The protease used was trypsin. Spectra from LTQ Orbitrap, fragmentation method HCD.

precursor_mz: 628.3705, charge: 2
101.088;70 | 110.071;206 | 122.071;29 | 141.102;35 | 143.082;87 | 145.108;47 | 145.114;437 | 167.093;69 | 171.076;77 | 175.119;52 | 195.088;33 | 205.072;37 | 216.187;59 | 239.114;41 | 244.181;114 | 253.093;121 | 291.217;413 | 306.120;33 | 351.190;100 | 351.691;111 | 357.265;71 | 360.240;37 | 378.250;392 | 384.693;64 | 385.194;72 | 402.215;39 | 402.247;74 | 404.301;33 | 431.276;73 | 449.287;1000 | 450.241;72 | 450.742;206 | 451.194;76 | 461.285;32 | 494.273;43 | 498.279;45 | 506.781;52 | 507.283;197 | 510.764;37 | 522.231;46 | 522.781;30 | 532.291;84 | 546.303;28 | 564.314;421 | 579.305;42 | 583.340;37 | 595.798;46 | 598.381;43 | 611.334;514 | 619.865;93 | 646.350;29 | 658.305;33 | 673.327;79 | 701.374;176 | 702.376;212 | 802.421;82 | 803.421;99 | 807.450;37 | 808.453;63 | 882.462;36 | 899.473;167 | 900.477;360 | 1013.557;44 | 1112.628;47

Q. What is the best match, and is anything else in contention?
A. [iTRAQ4plex]-VLPTHDASK[iTRAQ4plex], probability 90%

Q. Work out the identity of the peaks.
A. y3 = 449.287; y4 = 564.314; y1 = 291.217; y2 = 378.250; Imm-H = 110.071; y5 = 701.374; y7 = 899.473; HD internal = 253.093; b1 = 244.181; y5^2+ = 351.190; precursor-NH3^2+ = 619.865; y6 = 802.421; PTHD internal = 451.194; y3-H2O = 431.276; y7^2+ = 450.241; b2 = 357.265; a1 = 216.187; y8^2+ = 506.781; PTHDA internal = 522.231; TH internal = 239.114; b6 = 807.450; y2-H2O = 360.240; y7-NH3 = 882.462; y4-H2O = 546.303

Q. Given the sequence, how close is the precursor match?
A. Referenced to the computed m/z of 628.3661, the error is +7.1 ppm.

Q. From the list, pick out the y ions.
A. y1, y2, y3, y4, y5, y6, y7 and y8.

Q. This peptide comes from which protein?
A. Filamin-A (FLNA, P21333), residues 1539 to 1547.